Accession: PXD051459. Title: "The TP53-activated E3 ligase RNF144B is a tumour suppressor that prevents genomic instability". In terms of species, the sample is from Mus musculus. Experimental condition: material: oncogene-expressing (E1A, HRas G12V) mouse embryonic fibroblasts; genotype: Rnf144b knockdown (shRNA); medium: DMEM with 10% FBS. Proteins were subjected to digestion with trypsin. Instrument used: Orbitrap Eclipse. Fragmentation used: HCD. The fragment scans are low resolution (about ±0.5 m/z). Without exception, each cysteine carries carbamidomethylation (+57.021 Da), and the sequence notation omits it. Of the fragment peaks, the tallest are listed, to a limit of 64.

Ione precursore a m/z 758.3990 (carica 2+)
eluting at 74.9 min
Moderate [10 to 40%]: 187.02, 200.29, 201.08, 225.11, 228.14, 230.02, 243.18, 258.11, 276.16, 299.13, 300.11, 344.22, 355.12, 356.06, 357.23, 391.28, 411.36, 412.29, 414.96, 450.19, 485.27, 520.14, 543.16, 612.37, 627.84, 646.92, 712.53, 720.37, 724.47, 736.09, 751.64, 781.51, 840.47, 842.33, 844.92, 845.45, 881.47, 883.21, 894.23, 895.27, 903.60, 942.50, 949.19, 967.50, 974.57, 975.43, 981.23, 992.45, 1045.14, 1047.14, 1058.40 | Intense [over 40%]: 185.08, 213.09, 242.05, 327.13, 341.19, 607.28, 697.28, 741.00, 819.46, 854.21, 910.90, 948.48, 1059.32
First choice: IVNLQEVLSEN[+0.9840]EK
Probability correct: 99%
Chemical formula: C65H110N16O25 | Calculated monoisotopic mass: 1514.7828 Da | Mass error: +0.4 ppm | Share of listed intensity explained: 30% | From protein: Structural maintenance of chromosomes protein 2 (Smc2, Q8CG48) | Residues: 260-272 | Order not fixed by the main ion series: I1-V2, L4-Q5, E12-K13
Fragment matches:
mz,ion
185.08,a2
213.09,b2
276.16,y2
299.13,a3
327.13,b3
391.28,y3
412.29,a4
520.14,y4
607.28,y5
697.28,b6
720.37,y6
819.46,y7
948.48,y8